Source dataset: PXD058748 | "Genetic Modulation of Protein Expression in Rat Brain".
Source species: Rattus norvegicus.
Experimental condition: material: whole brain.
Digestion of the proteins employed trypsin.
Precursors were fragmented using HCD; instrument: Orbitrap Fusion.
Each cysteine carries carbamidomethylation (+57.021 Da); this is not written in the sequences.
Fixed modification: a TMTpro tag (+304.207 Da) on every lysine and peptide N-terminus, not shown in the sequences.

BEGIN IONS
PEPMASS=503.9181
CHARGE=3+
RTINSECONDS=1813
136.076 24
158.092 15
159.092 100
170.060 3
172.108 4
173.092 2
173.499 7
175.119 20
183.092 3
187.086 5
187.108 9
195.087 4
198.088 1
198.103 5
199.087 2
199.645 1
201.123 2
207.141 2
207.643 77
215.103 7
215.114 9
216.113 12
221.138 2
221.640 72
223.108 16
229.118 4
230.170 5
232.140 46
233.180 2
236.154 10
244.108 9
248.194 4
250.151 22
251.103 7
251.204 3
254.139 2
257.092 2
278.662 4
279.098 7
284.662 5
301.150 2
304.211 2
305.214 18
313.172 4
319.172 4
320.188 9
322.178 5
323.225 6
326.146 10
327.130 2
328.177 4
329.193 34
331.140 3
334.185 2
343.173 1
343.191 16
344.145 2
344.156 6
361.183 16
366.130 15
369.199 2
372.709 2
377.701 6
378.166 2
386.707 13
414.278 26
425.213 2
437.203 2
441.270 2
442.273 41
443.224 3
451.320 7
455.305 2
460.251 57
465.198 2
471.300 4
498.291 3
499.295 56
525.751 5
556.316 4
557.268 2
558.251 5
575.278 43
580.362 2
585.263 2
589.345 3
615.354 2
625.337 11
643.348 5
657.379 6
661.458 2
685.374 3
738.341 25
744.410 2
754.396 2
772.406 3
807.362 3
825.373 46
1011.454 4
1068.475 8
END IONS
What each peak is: {"159.092": "immonium W", "221.640": "b1^2+", "460.251": "y4", "499.295": "b2", "825.373": "y7", "232.140": "y2", "575.278": "y5", "442.273": "b1", "414.278": "a1", "738.341": "y6", "136.076": "immonium Y", "250.151": "b2^2+", "175.119": "y1", "305.214": "intact tag", "223.108": "int SY-CO", "361.183": "y3", "343.191": "b3^2+", "158.092": "y1-NH3", "366.130": "int SYD", "386.707": "b4^2+", "216.113": "int GW-CO", "187.108": "int DV-CO", "215.114": "y2-NH3", "244.108": "int GW", "1068.475": "y9", "251.103": "int SY", "279.098": "int YD", "215.103": "int DV", "377.701": "b4-H2O^2+", "344.156": "y3-NH3", "657.379": "a3", "525.751": "b6^2+", "558.251": "y5-NH3", "1011.454": "y8", "471.300": "a2", "229.118": "int VE", "685.374": "b3", "443.224": "y4-NH3", "807.362": "y7-H2O", "772.406": "b4", "331.140": "int GWS", "754.396": "b4-H2O", "344.145": "int DVE", "378.166": "int YDV", "334.185": "b3-H2O^2+", "465.198": "int SYDV", "557.268": "y5-H2O", "201.123": "int VE-CO", "744.410": "a4", "343.173": "y3-H2O"}
Candidate: HGWSYDVEGR
Match confidence: confident, 99%
Formula: C61[13C]7H97N17[15N]2O20 | Calculated mass: 1508.7333 Da | Matched intensity: 74% | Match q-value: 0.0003 | Protein match: NADH dehydrogenase [ubiquinone] iron-sulfur protein 4, mitochondrial (Ndufs4, Q5XIF3) | Location: 141-150 | Organism: Rattus norvegicus